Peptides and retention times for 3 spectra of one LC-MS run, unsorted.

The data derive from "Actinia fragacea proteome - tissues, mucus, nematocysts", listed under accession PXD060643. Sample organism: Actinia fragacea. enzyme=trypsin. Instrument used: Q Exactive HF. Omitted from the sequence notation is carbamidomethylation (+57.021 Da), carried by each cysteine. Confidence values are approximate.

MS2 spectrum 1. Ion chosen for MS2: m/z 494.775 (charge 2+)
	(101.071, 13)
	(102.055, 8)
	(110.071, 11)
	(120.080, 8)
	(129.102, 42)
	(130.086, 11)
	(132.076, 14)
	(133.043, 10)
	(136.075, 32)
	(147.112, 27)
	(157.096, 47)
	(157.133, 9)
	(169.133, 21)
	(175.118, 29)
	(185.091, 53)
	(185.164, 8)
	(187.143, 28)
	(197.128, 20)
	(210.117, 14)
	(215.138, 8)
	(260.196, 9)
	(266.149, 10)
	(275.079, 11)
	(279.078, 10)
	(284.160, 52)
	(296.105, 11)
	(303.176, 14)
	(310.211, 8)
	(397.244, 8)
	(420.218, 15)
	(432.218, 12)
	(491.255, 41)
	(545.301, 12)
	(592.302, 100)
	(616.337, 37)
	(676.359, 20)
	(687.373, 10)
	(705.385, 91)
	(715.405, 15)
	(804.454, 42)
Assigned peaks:
- a2, 157.096
- int PV-CO, 169.133
- y1, 175.118
- b2, 185.091
- int LT-CO, 187.143
- int PV, 197.128
- int LT, 215.138
- b3-H2O, 266.149
- b3, 284.160
- int PVL, 310.211
- b4, 397.244
- y4, 420.218
- y5, 491.255
- y6, 592.302
- y7-H2O, 687.373
- y7, 705.385
- y8, 804.454
Call: SPVLTATSGR, very strong, 99%
Recorded at 17.6 min

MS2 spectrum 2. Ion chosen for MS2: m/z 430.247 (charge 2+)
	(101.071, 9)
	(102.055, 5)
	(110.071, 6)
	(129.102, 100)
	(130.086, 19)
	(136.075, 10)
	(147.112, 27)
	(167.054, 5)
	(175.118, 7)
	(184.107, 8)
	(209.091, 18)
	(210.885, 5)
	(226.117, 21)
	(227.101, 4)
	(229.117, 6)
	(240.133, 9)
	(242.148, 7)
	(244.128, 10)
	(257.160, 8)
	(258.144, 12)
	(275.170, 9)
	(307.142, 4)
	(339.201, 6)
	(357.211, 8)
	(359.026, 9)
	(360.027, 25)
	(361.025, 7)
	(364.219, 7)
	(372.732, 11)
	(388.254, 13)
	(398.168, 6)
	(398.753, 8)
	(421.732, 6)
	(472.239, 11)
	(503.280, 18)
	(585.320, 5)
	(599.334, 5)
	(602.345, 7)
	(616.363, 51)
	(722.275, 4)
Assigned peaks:
- imm. Q, 101.071
- imm. E, 102.055
- y1-H2O, 129.102
- y1-NH3, 130.086
- y1, 147.112
- b2-H2O, 226.117
- b2-NH3, 227.101
- int EV, 229.117
- int IQ, 242.148
- b2, 244.128
- y2-H2O, 257.160
- y2-NH3, 258.144
- y2, 275.170
- int KEV-H2O, 339.201
- int KEV, 357.211
- y6-NH3^2, 364.219
- y6^2, 372.732
- y3, 388.254
- precursor-NH3^2, 421.732
- b4, 472.239
- b5, 585.320
- y5-NH3, 599.334
- y5, 616.363
Call: DKEVIQK, strong, 85%
Recorded at 12.6 min

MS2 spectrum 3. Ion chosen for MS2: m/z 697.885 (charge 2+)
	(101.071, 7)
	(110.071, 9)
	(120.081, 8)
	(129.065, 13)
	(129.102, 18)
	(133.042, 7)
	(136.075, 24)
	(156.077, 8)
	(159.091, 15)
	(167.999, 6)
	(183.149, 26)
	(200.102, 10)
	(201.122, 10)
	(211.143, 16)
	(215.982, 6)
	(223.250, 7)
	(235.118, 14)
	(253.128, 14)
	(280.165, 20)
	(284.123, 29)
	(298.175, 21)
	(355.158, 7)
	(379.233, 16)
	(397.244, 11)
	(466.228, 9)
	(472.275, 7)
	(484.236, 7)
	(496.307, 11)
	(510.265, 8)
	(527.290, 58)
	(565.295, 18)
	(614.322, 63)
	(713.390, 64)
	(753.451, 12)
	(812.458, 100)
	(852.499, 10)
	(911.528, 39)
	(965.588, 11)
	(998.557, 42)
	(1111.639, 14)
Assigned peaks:
- int PL-CO, 183.149
- int LS, 201.122
- int PL, 211.143
- int PLS-H2O, 280.165
- b3, 284.123
- int PLS, 298.175
- int PLSV, 397.244
- b5-H2O, 466.228
- b5, 484.236
- int PLSVV, 496.307
- y5-NH3, 510.265
- y5, 527.290
- b6-H2O, 565.295
- y6, 614.322
- y7, 713.390
- y8, 812.458
- y9, 911.528
- y10, 998.557
- y11, 1111.639
Call: DAPLSVVVSPPTGR, very strong, 99%
Recorded at 50.4 min